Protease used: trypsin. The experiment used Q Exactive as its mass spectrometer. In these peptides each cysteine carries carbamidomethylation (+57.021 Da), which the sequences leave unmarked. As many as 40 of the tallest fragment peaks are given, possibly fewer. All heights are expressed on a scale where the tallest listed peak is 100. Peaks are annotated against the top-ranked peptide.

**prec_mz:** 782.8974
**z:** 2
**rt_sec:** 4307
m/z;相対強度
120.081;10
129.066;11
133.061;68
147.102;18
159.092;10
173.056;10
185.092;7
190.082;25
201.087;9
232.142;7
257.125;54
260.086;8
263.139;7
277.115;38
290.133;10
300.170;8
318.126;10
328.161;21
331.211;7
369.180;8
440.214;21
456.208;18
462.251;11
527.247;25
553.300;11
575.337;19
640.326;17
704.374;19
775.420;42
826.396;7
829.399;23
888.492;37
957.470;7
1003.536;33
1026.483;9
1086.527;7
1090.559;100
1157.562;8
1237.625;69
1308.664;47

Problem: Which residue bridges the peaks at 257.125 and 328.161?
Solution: With a residue mass of 71.037, alanine (A) matches the gap of 71.036.

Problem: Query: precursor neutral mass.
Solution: In daltons, 1563.780, from (m/z − 1.00728) × 2.

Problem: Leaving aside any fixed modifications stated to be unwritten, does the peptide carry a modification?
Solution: No, nothing to report.

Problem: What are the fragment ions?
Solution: 120.081: F immonium, 129.066: b2, 201.087: internal-AE, 232.142: y2, 257.125: b3, 300.170: a4, 328.161: b4, 331.211: y3, 462.251: y4, 575.337: y5, 704.374: y6, 775.420: y7, 888.492: y8, 1003.536: y9, 1086.527: b11-NH3, 1090.559: y10, 1237.625: y11, 1308.664: y12

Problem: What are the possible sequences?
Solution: AGQAFSDLAELMVGR, probability 0.99

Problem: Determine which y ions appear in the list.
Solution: y2, y3, y4, y5, y6, y7, y8, y9, y10, y11 and y12.

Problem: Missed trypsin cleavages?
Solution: The peptide contains none.

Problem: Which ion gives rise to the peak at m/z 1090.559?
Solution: The peak at m/z 1090.559 is y10: the last 10 residues (SDLAELMVGR), charge 1+.